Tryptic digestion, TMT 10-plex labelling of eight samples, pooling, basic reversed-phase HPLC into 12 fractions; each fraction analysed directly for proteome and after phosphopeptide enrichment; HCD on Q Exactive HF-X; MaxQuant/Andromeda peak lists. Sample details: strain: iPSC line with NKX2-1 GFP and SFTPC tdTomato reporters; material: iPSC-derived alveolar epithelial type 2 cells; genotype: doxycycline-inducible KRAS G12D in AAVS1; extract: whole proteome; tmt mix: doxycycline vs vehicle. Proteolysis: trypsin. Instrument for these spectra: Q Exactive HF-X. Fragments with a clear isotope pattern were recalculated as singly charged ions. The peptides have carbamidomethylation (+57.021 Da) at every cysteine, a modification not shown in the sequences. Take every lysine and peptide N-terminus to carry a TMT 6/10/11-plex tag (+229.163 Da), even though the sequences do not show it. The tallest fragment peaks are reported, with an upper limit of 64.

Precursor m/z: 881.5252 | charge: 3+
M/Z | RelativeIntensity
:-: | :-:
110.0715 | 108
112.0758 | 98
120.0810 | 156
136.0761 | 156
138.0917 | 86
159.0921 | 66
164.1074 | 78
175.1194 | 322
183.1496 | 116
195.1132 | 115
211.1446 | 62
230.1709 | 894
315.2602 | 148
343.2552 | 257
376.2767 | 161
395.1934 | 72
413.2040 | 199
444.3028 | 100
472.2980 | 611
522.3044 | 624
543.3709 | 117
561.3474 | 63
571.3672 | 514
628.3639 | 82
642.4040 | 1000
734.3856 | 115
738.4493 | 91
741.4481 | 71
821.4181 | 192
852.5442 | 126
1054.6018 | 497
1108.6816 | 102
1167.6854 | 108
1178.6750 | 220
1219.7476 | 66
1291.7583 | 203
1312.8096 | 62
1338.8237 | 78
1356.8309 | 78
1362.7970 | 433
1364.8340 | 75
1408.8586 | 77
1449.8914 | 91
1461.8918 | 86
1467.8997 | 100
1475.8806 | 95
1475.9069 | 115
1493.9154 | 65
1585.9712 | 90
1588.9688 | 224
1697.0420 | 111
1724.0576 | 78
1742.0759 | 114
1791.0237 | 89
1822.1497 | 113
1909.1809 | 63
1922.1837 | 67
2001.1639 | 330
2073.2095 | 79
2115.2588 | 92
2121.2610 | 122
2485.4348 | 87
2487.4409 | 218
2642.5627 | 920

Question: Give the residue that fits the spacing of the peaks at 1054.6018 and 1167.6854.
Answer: The match is leucine or isoleucine (L/I): gap 113.0836, residue mass 113.0841.

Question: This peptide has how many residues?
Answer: The peptide is 20 residues long.

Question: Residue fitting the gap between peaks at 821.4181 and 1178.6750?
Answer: A gap of 357.2569 fits lysine (K) with a TMT 6/10/11-plex tag, residue mass 357.2579.

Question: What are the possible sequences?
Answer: LEVAPISDIIAIKSPDTFVR (99%)

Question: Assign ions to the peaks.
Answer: y1 175.1194; y4 522.3044; y6 734.3856; y7 821.4181; y8 1178.6750; y9 1291.7583; y10 1362.7970; y11 1475.8806; y11++ 738.4493; y12 1588.9688; y14 1791.0237; y16 2001.1639; b1 343.2552; b2 472.2980; b3 571.3672; b4 642.4040; b6 852.5442; b8 1054.6018; b9 1167.6854; b13 1822.1497; b14 1909.1809; b16 2121.2610; a1 315.2602; a2 444.3028; a3 543.3709; precursor 2642.5627; int(PI-CO) 183.1496; int(PI) 211.1446; int(PISD) 413.2040; imm(F) 120.0810; cleaved tag 230.1709

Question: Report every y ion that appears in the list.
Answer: y1, y4, y6, y7, y8, y9, y10, y11, y12, y14 and y16.